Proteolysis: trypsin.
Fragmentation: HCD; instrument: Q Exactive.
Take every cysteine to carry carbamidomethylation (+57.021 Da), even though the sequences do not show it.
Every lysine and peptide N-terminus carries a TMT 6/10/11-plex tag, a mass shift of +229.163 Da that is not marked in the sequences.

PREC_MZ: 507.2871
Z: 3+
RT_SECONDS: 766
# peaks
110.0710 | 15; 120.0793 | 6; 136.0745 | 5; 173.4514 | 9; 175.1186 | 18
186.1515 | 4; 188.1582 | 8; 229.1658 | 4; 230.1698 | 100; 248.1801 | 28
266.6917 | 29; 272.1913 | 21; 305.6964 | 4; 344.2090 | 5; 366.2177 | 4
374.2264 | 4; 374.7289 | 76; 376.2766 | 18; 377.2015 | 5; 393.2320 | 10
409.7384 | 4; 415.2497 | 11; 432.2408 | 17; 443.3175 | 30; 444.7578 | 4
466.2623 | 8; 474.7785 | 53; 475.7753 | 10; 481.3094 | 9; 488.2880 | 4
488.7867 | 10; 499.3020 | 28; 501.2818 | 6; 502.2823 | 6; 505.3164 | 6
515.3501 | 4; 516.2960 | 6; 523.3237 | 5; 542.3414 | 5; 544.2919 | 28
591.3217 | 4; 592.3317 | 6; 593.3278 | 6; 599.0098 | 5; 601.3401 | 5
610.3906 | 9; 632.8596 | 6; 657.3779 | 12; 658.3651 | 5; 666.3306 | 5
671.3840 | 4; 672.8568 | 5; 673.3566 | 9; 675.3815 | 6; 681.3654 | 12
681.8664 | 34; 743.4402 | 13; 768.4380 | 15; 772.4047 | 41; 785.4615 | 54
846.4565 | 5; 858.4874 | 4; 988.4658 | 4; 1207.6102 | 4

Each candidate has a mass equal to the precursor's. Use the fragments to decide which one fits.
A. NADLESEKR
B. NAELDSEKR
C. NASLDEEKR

NAELDSEKR, option B. Matched ions (b and y): 7 for A, 11 for B and 6 for C.

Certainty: 99%
Ion assignments: y1 at 175.1186; whole tag at 230.1698; y2++ at 266.6917; b1 at 344.2090; y4-NH3++ at 366.2177; y4++ at 374.7289; b2 at 415.2497; y5++ at 432.2408; y6++ at 488.7867; prec-H2O+++ at 501.2818; y2-NH3 at 515.3501; a3 at 516.2960; b3 at 544.2919; b4 at 657.3779; b5 at 772.4047; y5-NH3 at 846.4565; b7 at 988.4658